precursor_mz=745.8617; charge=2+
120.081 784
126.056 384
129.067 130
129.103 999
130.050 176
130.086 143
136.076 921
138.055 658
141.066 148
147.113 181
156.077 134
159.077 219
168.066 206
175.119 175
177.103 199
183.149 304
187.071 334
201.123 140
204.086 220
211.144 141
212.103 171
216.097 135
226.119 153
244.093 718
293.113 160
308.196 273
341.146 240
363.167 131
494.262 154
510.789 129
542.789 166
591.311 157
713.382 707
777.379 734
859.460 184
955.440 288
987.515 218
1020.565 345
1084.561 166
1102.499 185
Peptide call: GGEYPPIPADM(ox)TVK (90%)
Elemental formula: C66H103N15O22S
Precursor mass error: -2.3 ppm
Bonds covered: 6 of 13
From protein: Hydrophobin (ALT_5438, A0AAN4PK28)
Location: 25-38
Matched peaks:
ion	m/z
y1+	147.11
y4+	494.26
y7+	777.38
y9+	987.52
y10+	1084.56
y10++	542.79
b3+	244.09
y1-H2O+	129.10
y1-NH3+	130.09
y7-CH4SO+	713.38
y10-CH4SO+	1020.57
y10-CH4SO++	510.79
a3+	216.10
int PPI	308.20
int PPIPAD	591.31
imm. Y	136.08

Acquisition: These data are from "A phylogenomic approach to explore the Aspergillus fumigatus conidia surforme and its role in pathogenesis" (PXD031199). Sample details: material: conidial surface peptides (trypsin shaving); medium: potato dextrose agar. Enzyme used for proteolysis: trypsin. Spectrometer: Q Exactive HF.